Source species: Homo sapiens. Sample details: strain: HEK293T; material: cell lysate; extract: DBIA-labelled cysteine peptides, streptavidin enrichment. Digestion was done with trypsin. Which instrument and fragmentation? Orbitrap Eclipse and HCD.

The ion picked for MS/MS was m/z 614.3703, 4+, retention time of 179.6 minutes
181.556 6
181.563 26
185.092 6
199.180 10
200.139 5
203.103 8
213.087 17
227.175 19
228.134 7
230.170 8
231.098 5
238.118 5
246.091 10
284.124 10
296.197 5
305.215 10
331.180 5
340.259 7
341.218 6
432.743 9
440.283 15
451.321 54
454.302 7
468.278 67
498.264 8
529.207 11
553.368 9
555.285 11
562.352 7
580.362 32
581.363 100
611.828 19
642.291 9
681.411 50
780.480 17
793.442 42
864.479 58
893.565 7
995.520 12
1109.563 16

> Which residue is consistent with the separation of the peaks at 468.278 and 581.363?
Difference 113.085, in line with leucine or isoleucine (L/I) (residue mass 113.084).

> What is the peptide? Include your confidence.
[TMTpro]-YIPDAMNLILLLVTEK[TMTpro] (prob. 99%)

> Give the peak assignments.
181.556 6 ?
181.563 26 ?
185.092 6 int(PD-CO)
199.180 10 int(LI-CO)
200.139 5 int(NL-CO)
203.103 8 int(TE-CO)
213.087 17 int(PD)
227.175 19 int(LI)
228.134 7 int(NL)
230.170 8 ?
231.098 5 int(TE)
238.118 5 ?
246.091 10 int(MN)
284.124 10 int(PDA)
296.197 5 ?
305.215 10 intact tag
331.180 5 ?
340.259 7 int(LIL)
341.218 6 int(NLI)
432.743 9 ?
440.283 15 a1
451.321 54 y1
454.302 7 int(NLIL)
468.278 67 b1
498.264 8 ?
529.207 11 int(PDAMN)
553.368 9 a2
555.285 11 ?
562.352 7 y2-H2O
580.362 32 y2
581.363 100 b2
611.828 19 ?
642.291 9 int(PDAMNL)
681.411 50 y3
780.480 17 y4
793.442 42 b4
864.479 58 b5
893.565 7 y5
995.520 12 b6
1109.563 16 b7

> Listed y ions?
y1, y2, y3, y4 and y5.

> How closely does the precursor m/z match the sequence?
The theoretical m/z is 614.3689, which gives an error of +2.3 ppm.

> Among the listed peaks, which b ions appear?
b1, b2, b4, b5, b6 and b7.